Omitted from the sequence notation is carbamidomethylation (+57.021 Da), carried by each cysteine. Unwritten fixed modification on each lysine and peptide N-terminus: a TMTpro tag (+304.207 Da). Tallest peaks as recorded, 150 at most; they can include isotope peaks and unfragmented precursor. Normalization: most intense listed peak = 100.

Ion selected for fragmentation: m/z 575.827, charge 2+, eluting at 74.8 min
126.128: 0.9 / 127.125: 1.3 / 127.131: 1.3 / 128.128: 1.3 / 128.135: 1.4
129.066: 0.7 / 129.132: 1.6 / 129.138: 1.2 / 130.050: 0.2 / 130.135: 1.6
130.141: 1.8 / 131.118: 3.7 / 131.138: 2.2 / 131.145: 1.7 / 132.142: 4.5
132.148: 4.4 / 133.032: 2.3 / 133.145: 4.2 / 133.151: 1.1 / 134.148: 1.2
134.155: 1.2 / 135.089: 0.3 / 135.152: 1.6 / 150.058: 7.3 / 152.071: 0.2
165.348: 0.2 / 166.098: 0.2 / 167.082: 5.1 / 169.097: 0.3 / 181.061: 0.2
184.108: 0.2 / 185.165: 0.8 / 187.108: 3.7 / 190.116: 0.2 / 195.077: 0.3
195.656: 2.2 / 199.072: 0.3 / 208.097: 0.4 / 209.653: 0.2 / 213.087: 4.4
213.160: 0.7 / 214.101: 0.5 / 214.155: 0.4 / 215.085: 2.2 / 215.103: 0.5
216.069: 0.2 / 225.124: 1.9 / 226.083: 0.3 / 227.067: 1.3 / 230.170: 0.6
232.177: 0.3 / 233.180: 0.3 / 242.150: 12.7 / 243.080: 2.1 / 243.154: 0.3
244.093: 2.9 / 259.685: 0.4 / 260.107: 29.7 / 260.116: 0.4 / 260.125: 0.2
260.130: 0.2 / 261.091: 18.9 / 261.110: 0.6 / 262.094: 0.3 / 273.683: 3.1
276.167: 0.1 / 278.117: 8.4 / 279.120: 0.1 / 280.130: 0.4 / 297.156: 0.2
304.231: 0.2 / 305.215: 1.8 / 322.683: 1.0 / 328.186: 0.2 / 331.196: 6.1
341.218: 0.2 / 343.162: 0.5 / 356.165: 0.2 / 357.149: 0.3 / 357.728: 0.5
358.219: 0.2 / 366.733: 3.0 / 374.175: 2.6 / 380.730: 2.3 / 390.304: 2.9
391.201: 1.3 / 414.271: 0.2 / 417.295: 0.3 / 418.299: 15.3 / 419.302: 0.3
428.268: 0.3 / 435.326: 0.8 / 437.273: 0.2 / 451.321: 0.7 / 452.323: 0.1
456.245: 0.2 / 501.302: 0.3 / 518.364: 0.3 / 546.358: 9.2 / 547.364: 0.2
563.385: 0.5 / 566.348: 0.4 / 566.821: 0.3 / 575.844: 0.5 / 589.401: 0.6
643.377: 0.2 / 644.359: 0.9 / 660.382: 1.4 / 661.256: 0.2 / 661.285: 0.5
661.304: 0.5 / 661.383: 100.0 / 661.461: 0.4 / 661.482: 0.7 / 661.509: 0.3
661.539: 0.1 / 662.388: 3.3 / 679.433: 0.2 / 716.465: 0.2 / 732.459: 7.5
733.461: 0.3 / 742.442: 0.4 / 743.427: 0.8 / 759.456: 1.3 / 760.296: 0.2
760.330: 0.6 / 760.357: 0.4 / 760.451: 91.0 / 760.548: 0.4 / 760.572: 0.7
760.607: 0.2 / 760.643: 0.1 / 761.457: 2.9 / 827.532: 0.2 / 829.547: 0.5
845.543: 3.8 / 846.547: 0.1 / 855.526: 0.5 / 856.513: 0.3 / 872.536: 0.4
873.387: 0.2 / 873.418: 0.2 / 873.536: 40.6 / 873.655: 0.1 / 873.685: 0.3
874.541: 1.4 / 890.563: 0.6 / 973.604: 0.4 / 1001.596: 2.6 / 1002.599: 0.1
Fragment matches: 150.06 y1, 278.12 y2, 391.20 y3, 418.30 b1, 546.36 b2, 661.38 b3, 760.45 b4, 873.54 b5, 1001.60 b6, 260.11 y2-H2O, 261.09 y2-NH3, 374.18 y3-NH3, 643.38 b3-H2O, 644.36 b3-NH3, 742.44 b4-H2O, 743.43 b4-NH3, 855.53 b5-H2O, 856.51 b5-NH3, 390.30 a1, 518.36 a2, 732.46 a4, 845.54 a5, 973.60 a6, 566.82 p-H2O²⁺, 185.17 internal VL-CO, 187.11 internal DV-CO, 213.16 internal VL, 214.16 internal LQ-CO, 215.10 internal DV, 242.15 internal LQ, 244.09 internal QD, 328.19 internal DVL, 341.22 internal VLQ, 343.16 internal QDV, 456.25 internal QDVL, 305.22 cleaved tag, 126.13 tag reporter, 127.13 tag reporter, 127.13 tag reporter, 128.13 tag reporter, 128.14 tag reporter, 129.13 tag reporter, 129.14 tag reporter, 130.14 tag reporter, 130.14 tag reporter, 131.14 tag reporter, 131.15 tag reporter, 132.14 tag reporter, 132.15 tag reporter, 133.15 tag reporter, 133.15 tag reporter, 134.15 tag reporter, 134.16 tag reporter, 135.15 tag reporter, 243.15 internal LQ isotope, 262.09 y2-NH3 isotope, 279.12 y2 isotope, 419.30 b1 isotope, 547.36 b2 isotope, 733.46 a4 isotope, 846.55 a5 isotope, 874.54 b5 isotope, 1002.60 b6 isotope
Potential peptides:
* IQDVLQM	99%
Modified residues: only the fixed ones
Chemical formula: C44[13C]7H88N10[15N]2O15S
Protein: Exocyst complex component 4 (Exoc4, O35382)
Observed mass: 1149.639 Da

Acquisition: The sample was prepared from Mus musculus. Enzyme used for proteolysis: trypsin. Fragmentation method: HCD.